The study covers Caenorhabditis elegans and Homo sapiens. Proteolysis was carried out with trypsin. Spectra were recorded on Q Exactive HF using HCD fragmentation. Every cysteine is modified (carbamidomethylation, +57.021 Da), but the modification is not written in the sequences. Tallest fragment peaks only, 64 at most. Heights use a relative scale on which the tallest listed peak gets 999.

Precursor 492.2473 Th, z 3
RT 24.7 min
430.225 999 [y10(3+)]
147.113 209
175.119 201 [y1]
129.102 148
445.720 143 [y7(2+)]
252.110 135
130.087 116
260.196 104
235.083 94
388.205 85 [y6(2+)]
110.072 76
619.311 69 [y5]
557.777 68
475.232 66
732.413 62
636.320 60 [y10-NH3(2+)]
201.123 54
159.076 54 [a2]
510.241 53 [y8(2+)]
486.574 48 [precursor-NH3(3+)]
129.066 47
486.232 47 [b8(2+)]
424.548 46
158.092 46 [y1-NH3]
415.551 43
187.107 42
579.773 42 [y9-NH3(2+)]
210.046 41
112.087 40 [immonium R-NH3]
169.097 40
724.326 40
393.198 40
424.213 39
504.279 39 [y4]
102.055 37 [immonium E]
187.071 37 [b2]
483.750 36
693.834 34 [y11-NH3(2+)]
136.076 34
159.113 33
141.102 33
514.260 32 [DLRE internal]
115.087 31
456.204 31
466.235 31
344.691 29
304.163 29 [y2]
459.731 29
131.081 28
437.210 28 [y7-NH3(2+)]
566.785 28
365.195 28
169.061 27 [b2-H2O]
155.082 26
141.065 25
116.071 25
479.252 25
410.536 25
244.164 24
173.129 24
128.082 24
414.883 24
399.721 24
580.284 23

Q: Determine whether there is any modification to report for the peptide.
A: No, none to report.

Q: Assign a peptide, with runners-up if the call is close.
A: ADLREDRDTVER (prob. 99%)